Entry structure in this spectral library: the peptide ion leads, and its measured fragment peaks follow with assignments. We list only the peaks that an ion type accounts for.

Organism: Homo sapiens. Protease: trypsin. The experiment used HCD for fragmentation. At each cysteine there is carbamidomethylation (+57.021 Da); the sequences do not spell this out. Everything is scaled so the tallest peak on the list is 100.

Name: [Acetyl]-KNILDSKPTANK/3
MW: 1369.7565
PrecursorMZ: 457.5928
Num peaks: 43
129.102 100 y1-H2O
130.086 8 y1-NH3
143.118 5 a1
147.113 13 y1
171.112 13 b1
181.097 2 internal PT-H2O
198.123 6 internal SK-H2O
199.107 5 internal PT
200.139 9 internal NI-CO
216.134 14 internal SK
228.134 5 internal NI
244.126 2 y2-NH3
252.131 2 internal PTA-H2O
261.155 8 y2
265.650 31 y5++
268.129 5 b2-NH3
270.143 2 internal PTA
285.155 5 b2
332.192 7 y3
370.243 4 a3
373.213 18 y7++
380.227 2 b3-H2O
381.210 8 b3-NH3
384.188 6 internal PTAN
398.239 15 b3
430.727 3 y8++
433.240 14 y4
451.917 17 precursor-NH3+++
487.269 5 y9++
494.301 4 b4-NH3
511.322 5 b4
512.281 4 y5-H2O
513.265 6 y5-NH3
530.292 85 y5
543.810 3 y10++
600.831 3 y11++
609.323 17 b5-NH3
626.349 21 b5
658.389 2 y6
696.356 6 b6-NH3
745.420 3 y7
860.454 7 y8
973.536 5 y9
Posterior probability: 99%

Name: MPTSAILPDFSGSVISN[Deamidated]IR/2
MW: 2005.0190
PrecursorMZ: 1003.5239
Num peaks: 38
120.082 3 imm F
175.119 6 y1
181.098 2 internal PT-H2O
199.108 4 internal PT
268.131 4 internal PTS-H2O
272.161 4 internal SAI
286.140 2 internal PTS
288.204 71 y2
330.150 7 b3
357.178 12 internal PTSA
399.170 4 b4-H2O
403.233 3 y3
417.182 3 b4
460.221 6 a5
470.207 11 b5-H2O
470.263 16 internal PTSAI
488.219 19 b5
490.265 3 y4
573.312 12 a6
601.303 29 b6
603.346 3 y5
646.830 3 y12++
686.395 7 a7
696.380 5 b7-H2O
703.376 3 y13++
714.387 16 b7
846.472 4 y8
1080.580 16 y10
1195.602 4 y11
1274.650 3 y12-H2O
1292.656 100 y12
1405.743 31 y13
1518.827 13 y14
1589.852 3 y15
1590.857 3 y15 13C
1676.885 2 y16
1777.947 3 y17
1778.961 4 y17 13C
Posterior probability: 99%